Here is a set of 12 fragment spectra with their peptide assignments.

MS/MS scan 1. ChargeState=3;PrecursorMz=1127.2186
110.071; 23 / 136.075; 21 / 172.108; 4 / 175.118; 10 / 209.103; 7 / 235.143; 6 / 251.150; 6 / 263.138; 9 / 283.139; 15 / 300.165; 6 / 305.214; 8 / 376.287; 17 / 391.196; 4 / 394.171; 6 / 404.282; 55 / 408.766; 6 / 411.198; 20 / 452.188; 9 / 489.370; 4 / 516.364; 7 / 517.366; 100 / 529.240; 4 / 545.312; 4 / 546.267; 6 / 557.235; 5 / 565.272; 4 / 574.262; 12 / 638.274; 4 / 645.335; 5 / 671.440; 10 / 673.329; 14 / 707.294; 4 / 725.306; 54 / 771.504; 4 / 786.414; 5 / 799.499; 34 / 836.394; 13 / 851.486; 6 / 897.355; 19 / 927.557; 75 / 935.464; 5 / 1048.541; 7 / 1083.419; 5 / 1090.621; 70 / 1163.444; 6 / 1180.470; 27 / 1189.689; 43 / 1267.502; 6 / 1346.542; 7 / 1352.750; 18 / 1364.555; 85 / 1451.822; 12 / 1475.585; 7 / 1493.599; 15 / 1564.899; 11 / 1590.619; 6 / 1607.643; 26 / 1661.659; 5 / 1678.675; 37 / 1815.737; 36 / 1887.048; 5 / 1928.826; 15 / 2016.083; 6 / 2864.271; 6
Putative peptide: [+304.2071]-VLPGQQYVYVLHANEPSPGEGDSNC[+45.9877]VTR
Chance of being right: 90%
Runners-up: none in contention
Measured neutral mass: 3378.634 Da
Fragment annotation: 517.366 b2; 1364.555 y13; 927.557 b6; 1090.621 b7; 404.282 b1; 725.306 y6; 1189.689 b8; 1678.675 y16; 1815.737 y17; 799.499 b5; 1180.470 y11; 1607.643 y15; 110.071 imm. H; 136.075 imm. Y; 411.198 int. PGQQ; 897.355 y8; 1352.750 b9; 376.287 a1; 1493.599 y14; 1928.826 y18; 283.139 int. PGQ; 673.329 int. PGQQYV; 574.262 int. PGQQY; 1451.822 b10; 1564.899 b11; 175.118 y1; 671.440 b4; 452.188 int. HANE; 263.138 int. YV; 305.214 whole tag; 1475.585 y14-H2O; 209.103 int. HA; 1346.542 y13-H2O; 1590.619 y15-NH3; 1267.502 y12; 2016.083 b15; 1163.444 y11-NH3; 235.143 int. YV-CO; 851.486 b12 2+; 251.150 int. LH; 1083.419 y10; 1887.048 b14; 1661.659 y16-NH3; 391.196 int. QYV; 638.274 y5; 771.504 a5; 707.294 y6-H2O; 489.370 a2

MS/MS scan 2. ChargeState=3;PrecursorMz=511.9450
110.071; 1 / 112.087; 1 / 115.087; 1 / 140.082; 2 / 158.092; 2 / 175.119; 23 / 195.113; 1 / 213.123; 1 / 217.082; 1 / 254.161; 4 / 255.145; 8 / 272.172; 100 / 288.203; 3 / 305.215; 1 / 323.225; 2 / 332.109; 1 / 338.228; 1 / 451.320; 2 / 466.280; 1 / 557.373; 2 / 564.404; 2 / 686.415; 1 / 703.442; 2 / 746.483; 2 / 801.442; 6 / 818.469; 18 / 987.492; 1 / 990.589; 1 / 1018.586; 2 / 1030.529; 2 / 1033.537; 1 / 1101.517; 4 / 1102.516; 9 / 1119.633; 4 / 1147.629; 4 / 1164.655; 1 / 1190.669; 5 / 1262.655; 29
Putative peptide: [TMTpro]-RLEDISEDPR
Chance of being right: 99%
Runners-up: none in contention
Calculated mass: 1532.8119 Da; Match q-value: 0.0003; Measured neutral mass: 1532.813 Da
Fragment annotation: 272.172 y2; 1262.655 b8; 175.119 y1; 818.469 b4; 255.145 y2-NH3; 801.442 b4-NH3; 1147.629 b7; 1119.633 a7; 254.161 y2-H2O; 1018.586 b6; 158.092 y1-NH3; 703.442 b3; 557.373 b2-NH3; 217.082 int. SE; 686.415 b3-NH3; 990.589 a6; 332.109 int. SED; 466.280 b5 2+; 305.215 whole tag; 112.087 imm. R-NH3

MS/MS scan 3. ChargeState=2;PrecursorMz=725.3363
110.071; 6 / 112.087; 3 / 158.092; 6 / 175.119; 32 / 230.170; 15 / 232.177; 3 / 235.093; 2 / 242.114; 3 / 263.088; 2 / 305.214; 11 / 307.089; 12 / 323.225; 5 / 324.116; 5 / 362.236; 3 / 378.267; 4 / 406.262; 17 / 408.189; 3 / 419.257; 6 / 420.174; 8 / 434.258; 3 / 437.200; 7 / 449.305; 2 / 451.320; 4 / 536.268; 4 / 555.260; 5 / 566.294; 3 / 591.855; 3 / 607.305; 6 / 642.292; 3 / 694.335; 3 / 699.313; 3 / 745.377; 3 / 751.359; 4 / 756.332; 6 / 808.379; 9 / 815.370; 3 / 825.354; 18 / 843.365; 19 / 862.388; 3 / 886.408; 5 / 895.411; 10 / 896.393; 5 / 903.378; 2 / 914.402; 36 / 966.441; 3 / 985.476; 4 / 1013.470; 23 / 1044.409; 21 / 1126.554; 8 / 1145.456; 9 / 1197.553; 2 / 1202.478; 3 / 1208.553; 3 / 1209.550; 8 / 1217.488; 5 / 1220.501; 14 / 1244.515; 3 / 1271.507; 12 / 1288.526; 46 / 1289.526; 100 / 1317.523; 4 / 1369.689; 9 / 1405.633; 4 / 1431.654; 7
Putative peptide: [+304.2071]-TC[+45.9877]SGGSAVLC[+45.9877]R
Chance of being right: 90%
Runners-up: none in contention
Measured neutral mass: 1448.658 Da
Fragment annotation: 914.402 b7; 175.119 y1; 1013.470 b8; 1044.409 y10; 843.365 b6; 825.354 b6-H2O; 406.262 b1; 307.089 y2-NH3; 305.214 whole tag; 895.411 y9; 808.379 y8; 1126.554 b9; 420.174 y3-NH3; 437.200 y3; 607.305 y5; 756.332 b5; 158.092 y1-NH3; 896.393 b7-H2O; 324.116 y2; 555.260 b2; 886.408 a7; 536.268 y4; 378.267 a1; 751.359 y7; 985.476 a8; 642.292 b3; 112.087 imm. R-NH3; 699.313 b4; 694.335 y6; 815.370 a6; 235.093 int. LC[+45.9877]-CO; 263.088 int. LC[+45.9877]

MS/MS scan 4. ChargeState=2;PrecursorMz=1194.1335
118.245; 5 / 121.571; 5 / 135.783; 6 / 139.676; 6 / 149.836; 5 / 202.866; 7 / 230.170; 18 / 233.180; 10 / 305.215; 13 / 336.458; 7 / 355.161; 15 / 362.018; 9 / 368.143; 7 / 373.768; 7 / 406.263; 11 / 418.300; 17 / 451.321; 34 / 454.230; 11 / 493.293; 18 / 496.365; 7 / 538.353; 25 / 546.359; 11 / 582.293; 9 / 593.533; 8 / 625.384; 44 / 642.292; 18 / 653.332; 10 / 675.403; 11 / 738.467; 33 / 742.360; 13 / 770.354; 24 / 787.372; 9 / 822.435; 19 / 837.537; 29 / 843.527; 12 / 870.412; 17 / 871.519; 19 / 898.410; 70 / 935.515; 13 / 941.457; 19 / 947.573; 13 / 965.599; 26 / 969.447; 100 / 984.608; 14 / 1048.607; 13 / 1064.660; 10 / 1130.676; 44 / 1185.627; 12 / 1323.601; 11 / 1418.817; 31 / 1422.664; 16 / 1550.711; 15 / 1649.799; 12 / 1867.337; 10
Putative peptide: [+304.2071]-TSC[+45.9877]QQAPEQVQVLSSK[+304.2071]
Chance of being right: 90%
Runners-up: none in contention
Measured neutral mass: 2386.252 Da
Fragment annotation: 969.447 b6; 898.410 b5; 625.384 y3; 451.321 y1; 738.467 y4; 1418.817 y10; 837.537 y5; 965.599 y6; 538.353 y2; 770.354 b4; 941.457 a6; 493.293 b2; 642.292 b3; 870.412 a5; 1422.664 b10; 355.161 int. PEQ; 742.360 a4; 305.215 whole tag; 1185.627 precursor-NH3 2+; 1649.799 b12; 1323.601 b9; 406.263 b1; 454.230 int. PEQV; 1064.660 y7; 582.293 int. PEQVQ

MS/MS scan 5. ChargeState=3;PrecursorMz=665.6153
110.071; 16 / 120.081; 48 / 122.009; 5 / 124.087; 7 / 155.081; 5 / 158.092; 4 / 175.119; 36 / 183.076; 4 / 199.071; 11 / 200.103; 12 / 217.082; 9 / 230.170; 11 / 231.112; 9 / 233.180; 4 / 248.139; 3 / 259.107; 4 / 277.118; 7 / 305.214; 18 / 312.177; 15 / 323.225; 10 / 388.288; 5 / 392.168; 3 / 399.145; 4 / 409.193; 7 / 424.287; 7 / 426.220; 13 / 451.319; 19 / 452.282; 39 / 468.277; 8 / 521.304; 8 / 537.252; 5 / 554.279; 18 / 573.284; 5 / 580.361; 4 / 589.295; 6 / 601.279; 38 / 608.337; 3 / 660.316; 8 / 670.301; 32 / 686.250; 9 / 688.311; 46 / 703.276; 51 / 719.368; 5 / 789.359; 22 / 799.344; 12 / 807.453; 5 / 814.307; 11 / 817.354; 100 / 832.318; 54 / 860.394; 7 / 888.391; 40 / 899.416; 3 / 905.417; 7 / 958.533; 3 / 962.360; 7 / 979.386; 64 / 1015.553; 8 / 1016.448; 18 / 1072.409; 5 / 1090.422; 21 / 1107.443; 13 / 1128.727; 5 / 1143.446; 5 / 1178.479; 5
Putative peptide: [+304.2071]-FC[+45.9877]SEAQFEC[+45.9877]QNHR
Chance of being right: 90%
Runners-up: none in contention
Measured neutral mass: 1993.824 Da
Fragment annotation: 817.354 b4; 979.386 y7; 832.318 y6; 703.276 y5; 120.081 imm. F; 688.311 b3; 888.391 b5; 452.282 b1; 601.279 b2; 175.119 y1; 670.301 b3-H2O; 789.359 a4; 1090.422 y8-NH3; 1016.448 b6; 305.214 whole tag; 554.279 y4; 110.071 imm. H; 312.177 y2; 426.220 y3; 1107.443 y8; 200.103 int. AQ; 799.344 b4-H2O; 814.307 y6-H2O; 199.071 int. SE-H2O; 686.250 y5-NH3; 217.082 int. SE; 660.316 a3; 409.193 y3-NH3; 424.287 a1; 277.118 int. FE; 962.360 y7-NH3; 860.394 a5; 1178.479 y9; 537.252 y4-NH3; 573.284 a2; 259.107 int. FE-H2O; 158.092 y1-NH3

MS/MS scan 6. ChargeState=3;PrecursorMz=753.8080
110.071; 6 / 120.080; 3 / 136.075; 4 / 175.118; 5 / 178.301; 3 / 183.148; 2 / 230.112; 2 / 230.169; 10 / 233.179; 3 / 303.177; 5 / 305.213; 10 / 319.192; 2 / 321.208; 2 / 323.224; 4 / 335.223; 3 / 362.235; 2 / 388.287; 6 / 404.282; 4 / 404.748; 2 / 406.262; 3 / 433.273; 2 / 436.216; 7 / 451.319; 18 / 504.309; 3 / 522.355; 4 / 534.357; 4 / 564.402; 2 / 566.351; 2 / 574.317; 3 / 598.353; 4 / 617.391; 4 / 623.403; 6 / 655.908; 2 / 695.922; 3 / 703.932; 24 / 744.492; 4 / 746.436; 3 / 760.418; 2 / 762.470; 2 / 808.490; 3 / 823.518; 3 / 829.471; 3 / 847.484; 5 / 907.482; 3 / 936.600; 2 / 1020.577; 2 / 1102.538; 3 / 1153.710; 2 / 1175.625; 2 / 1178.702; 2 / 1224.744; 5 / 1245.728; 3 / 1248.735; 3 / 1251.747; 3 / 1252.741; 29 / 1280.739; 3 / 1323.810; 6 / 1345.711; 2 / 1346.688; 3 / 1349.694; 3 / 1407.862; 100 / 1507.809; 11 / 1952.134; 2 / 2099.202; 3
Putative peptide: [TMTpro]-EK[TMTpro]VSTAVLSITAK[TMTpro]
Chance of being right: 90%
Runners-up: none in contention
Calculated mass: 2258.4031 Da; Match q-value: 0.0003; Measured neutral mass: 2258.402 Da
Fragment annotation: 451.319 y1; 305.213 whole tag; 1323.810 b7; 623.403 y3; 1224.744 b6; 522.355 y2; 823.518 y5; 406.262 a1; 762.470 b9 2+; 936.600 y6; 1153.710 b5

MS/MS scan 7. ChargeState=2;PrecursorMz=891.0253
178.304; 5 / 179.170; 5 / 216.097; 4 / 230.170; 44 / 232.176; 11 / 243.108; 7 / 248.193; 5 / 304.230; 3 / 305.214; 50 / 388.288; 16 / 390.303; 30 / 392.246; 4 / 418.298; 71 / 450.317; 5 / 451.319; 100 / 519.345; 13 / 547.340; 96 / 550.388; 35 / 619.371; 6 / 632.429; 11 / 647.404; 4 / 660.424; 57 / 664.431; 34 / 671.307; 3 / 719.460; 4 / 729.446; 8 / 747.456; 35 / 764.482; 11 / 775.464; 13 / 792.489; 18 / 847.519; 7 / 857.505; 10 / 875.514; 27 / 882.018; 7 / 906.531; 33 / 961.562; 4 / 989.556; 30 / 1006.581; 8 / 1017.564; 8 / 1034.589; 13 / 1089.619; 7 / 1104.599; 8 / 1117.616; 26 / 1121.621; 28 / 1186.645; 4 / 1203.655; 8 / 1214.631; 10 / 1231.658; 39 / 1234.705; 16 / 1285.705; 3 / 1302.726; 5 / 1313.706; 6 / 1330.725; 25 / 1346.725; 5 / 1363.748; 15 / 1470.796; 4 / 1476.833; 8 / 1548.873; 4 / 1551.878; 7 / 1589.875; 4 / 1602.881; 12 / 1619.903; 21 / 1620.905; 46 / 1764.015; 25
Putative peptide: [TMTpro]-LELSQNQNVK[TMTpro]
Chance of being right: 99%
Runners-up: none in contention
Calculated mass: 1780.0340 Da; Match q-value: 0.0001; Measured neutral mass: 1780.036 Da
Fragment annotation: 451.319 y1; 547.340 b2; 418.298 b1; 660.424 b3; 305.214 whole tag; 1231.658 b8; 747.456 b4; 550.388 y2; 664.431 y3; 906.531 y5; 390.303 a1; 989.556 b6; 1121.621 y7; 875.514 b5; 1117.616 b7; 1330.725 b9; 792.489 y4; 1234.705 y8; 1363.748 y9; 775.464 y4-NH3; 519.345 a2; 1034.589 y6; 632.429 a3; 857.505 b5-H2O; 1214.631 b8-NH3; 729.446 b4-H2O; 1104.599 y7-NH3; 1017.564 y6-NH3; 1089.619 a7; 847.519 a5; 243.108 int. QN; 882.018 precursor-H2O 2+; 1313.706 b9-NH3; 1346.725 y9-NH3; 1302.726 a9; 719.460 a4; 961.562 a6; 647.404 y3-NH3; 216.097 int. SQ

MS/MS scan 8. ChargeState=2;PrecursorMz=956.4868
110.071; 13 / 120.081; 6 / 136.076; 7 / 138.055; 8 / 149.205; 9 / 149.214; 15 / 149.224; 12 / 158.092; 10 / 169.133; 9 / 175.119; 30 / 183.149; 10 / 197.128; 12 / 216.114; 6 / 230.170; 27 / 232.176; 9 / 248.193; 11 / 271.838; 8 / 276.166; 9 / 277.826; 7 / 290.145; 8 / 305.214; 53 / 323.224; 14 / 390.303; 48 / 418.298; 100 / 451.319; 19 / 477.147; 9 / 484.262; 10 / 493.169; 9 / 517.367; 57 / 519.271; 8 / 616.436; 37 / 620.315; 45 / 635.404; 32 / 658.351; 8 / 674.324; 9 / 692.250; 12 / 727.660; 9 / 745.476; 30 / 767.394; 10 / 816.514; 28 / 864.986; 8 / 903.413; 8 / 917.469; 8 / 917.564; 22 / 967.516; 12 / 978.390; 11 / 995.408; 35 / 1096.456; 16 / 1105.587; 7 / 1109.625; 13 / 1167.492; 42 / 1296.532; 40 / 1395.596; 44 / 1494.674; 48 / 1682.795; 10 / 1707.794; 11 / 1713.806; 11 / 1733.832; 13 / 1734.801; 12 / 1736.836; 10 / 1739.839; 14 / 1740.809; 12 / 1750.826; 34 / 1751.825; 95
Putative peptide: [+304.2071]-LVVEATPC[+45.9877]ETGWTR
Chance of being right: 90%
Runners-up: none in contention
Measured neutral mass: 1910.959 Da
Fragment annotation: 418.298 b1; 517.367 b2; 305.214 whole tag; 390.303 a1; 1494.674 y13; 620.315 y5; 1395.596 y12; 1167.492 y10; 1296.532 y11; 616.436 b3; 995.408 y8; 175.119 y1; 745.476 b4; 816.514 b5; 917.564 b6; 1096.456 y9; 978.390 y8-NH3; 158.092 y1-NH3; 477.147 int. TPC[+45.9877]E; 276.166 y2; 519.271 y4

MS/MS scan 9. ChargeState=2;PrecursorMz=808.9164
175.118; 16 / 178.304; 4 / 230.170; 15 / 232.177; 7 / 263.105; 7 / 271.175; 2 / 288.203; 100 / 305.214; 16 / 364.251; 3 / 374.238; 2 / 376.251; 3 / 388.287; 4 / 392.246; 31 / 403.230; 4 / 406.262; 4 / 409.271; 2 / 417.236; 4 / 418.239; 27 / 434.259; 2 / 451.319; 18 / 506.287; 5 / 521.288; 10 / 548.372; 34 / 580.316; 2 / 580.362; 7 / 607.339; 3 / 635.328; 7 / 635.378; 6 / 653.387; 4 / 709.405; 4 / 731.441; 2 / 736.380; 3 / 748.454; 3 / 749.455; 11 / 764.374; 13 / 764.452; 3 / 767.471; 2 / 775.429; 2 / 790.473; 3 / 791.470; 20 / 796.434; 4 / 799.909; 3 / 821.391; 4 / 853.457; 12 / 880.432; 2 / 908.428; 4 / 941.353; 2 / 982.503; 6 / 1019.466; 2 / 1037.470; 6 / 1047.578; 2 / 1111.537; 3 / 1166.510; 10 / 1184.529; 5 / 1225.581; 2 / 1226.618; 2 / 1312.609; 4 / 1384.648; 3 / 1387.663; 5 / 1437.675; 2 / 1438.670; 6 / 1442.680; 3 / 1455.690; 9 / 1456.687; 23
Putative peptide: [TMTpro]-SNEEGSEEK[TMTpro]
Chance of being right: 99%
Runners-up: none in contention
Calculated mass: 1615.8186 Da; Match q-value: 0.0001; Measured neutral mass: 1615.818 Da
Fragment annotation: 392.246 b1; 451.319 y1; 305.214 whole tag; 764.374 b4; 853.457 y5; 1166.510 b8; 635.328 b3; 580.362 y2; 982.503 y6; 1037.470 b7; 506.287 b2; 709.405 y3; 821.391 b5; 908.428 b6; 796.434 y4; 799.909 precursor-H2O 2+; 736.380 a4; 607.339 a3; 364.251 a1; 1111.537 y7; 880.432 a6; 1225.581 y8; 1019.466 b7-H2O

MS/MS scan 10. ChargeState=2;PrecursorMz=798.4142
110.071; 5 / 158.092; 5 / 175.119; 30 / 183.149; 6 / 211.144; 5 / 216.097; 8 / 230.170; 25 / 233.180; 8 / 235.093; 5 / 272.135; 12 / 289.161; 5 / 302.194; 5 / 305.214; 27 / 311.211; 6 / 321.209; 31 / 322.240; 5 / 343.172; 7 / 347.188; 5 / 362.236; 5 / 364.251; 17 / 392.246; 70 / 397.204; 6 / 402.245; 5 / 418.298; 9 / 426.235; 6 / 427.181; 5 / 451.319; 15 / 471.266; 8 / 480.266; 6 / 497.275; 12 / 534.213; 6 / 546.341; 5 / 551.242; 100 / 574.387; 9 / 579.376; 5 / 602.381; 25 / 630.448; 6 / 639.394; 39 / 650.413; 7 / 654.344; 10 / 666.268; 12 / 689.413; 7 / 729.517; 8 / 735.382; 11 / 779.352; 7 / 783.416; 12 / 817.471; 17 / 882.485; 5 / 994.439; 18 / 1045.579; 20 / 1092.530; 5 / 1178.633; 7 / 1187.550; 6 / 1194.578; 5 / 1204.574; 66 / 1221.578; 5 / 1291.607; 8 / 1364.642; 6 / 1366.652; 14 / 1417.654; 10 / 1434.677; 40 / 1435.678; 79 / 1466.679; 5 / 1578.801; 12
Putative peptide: [+304.2071]-SPISQLDC[+45.9877]LNR
Chance of being right: 90%
Runners-up: none in contention
Measured neutral mass: 1594.814 Da
Fragment annotation: 551.242 y4; 392.246 b1; 1204.574 y10; 175.119 y1; 305.214 whole tag; 602.381 b3; 1045.579 b7; 994.439 y8; 817.471 b5; 364.251 a1; 272.135 y2-NH3; 666.268 y5; 654.344 int. PISQLD; 574.387 a3; 216.097 int. SQ; 779.352 y6; 689.413 b4; 534.213 y4-NH3; 1187.550 y10-NH3; 183.149 int. PI-CO; 426.235 int. PISQ; 158.092 y1-NH3; 1194.578 b8; 211.144 int. PI; 289.161 y2; 402.245 y3

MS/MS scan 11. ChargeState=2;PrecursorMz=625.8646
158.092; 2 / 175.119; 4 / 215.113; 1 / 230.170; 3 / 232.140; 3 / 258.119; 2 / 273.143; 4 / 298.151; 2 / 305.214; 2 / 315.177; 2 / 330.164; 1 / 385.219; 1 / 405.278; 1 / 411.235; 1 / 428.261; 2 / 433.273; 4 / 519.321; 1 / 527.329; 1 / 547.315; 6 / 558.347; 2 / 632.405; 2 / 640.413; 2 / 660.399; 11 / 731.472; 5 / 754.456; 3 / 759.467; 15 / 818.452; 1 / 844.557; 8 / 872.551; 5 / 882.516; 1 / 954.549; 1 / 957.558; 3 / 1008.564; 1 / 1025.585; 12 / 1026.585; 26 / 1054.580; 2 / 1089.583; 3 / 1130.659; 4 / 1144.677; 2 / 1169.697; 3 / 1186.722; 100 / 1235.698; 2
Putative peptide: [TMTpro]-QNLVIM[Oxidation]GR
Chance of being right: 99%
Runners-up: none in contention
Calculated mass: 1249.7137 Da; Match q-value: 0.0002; Measured neutral mass: 1249.715 Da
Fragment annotation: 759.467 b4; 660.399 b3; 844.557 a5; 547.315 b2; 731.472 a4; 872.551 b5; 433.273 b1; 175.119 y1; 754.456 y7-CH4SO; 232.140 y2; 632.405 a3; 305.214 whole tag; 315.177 y3-CH4SO; 158.092 y1-NH3; 428.261 y4-CH4SO; 640.413 y6-CH4SO; 215.113 y2-NH3; 527.329 y5-CH4SO; 405.278 a1; 818.452 y7; 519.321 a2

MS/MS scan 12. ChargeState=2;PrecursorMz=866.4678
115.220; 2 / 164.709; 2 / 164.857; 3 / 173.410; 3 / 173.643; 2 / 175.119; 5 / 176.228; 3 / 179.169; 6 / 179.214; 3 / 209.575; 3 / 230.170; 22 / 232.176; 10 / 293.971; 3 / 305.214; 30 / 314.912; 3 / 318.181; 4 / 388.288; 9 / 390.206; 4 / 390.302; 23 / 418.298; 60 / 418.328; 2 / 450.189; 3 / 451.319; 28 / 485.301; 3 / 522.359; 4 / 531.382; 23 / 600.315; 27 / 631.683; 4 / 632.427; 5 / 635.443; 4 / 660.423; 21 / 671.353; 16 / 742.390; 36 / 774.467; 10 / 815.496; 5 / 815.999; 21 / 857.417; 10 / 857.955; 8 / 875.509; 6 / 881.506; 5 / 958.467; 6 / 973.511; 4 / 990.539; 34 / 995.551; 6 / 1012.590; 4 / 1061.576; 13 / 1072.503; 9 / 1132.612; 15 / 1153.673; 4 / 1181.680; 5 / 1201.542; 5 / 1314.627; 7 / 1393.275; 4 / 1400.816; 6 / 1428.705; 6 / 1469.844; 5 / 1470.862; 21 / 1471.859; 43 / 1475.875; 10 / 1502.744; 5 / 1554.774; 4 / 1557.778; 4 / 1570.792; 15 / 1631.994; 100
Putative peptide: [+304.2071]-LIENTDAAC[+45.9877]K[+304.2071]
Chance of being right: 90%
Runners-up: none in contention
Measured neutral mass: 1730.921 Da
Fragment annotation: 418.298 b1; 742.390 y4; 990.539 b6; 305.214 whole tag; 451.319 y1; 600.315 y2; 390.302 a1; 531.382 b2; 660.423 b3; 671.353 y3; 1132.612 b8; 1061.576 b7; 857.417 y5; 774.467 b4; 1072.503 y7; 857.955 precursor-NH3 2+; 1314.627 y9; 958.467 y6; 875.509 b5; 1201.542 y8; 632.427 a3; 973.511 b6-NH3

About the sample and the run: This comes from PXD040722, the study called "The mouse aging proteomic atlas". Sample organism: Mus musculus. The protease here was trypsin. For these measurements the instrument was Orbitrap Fusion Lumos.